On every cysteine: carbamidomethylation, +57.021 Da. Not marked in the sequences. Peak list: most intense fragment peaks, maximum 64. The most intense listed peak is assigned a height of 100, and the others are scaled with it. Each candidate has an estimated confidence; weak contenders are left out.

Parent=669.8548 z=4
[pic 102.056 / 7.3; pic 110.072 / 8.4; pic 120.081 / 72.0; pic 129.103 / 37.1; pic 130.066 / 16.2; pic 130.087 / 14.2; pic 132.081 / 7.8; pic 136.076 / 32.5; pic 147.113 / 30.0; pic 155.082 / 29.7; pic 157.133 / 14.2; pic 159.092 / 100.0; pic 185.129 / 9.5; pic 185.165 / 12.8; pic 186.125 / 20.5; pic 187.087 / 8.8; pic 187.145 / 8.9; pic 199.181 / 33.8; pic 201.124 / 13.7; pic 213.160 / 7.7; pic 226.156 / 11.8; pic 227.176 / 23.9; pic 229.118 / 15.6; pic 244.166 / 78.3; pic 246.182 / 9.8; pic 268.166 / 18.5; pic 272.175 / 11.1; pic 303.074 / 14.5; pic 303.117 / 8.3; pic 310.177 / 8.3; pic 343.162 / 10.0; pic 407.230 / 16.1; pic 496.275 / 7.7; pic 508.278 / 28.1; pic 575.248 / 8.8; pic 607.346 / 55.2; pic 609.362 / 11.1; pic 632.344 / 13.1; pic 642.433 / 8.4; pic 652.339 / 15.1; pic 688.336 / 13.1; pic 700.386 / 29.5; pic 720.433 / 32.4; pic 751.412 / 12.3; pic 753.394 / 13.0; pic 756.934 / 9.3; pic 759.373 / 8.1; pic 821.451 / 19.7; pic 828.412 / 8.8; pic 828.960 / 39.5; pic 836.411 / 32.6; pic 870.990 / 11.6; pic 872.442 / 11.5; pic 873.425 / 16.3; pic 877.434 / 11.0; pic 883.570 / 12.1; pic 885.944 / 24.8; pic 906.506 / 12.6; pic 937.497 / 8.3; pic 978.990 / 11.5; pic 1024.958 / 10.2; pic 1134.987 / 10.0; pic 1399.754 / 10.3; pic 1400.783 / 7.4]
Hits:
1. GKMEEIANFPVRPSDVWIVTYPK 0.99
Formula: C124H190N30O34S
Calculated monoisotopic mass: 2675.3781 Da
Precursor error: +4.5 ppm
Bonds covered: 14 of 22
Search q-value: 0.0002
Source protein: Sulfotransferase 4A1 (SULT4A1, Q9BR01)
Taxon: Homo sapiens
Neutral mass: 2675.390 Da
Annotated peaks: {"imm W": 159.09, "y2": 244.17, "imm F": 120.08, "y5": 607.35, "y14²⁺": 828.96, "y1-H2O": 129.10, "b15²⁺": 836.41, "imm Y": 136.08, "y6": 720.43, "y1": 147.11, "y4": 508.28, "b16²⁺": 885.94, "b2": 186.13, "b8": 873.43, "y3": 407.23, "PVRPSD internal": 652.34, "y1-NH3": 130.09, "IA-CO internal": 157.13, "VT internal": 201.12, "b6": 688.34, "IV-CO internal": 185.17, "y7": 906.51, "y2-H2O": 226.16, "b17²⁺": 978.99, "b16-NH3²⁺": 877.43, "IA internal": 185.13, "b5": 575.25, "b7": 759.37, "IV internal": 213.16, "imm E": 102.06}

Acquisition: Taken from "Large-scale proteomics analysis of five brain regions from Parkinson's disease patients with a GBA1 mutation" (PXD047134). Origin (species): Homo sapiens. The sample: material: brain tissue; clinical group: idiopathic Parkinson's disease. Cleaved with trypsin. The measurements used Q Exactive HF as the mass spectrometer and HCD for fragmentation.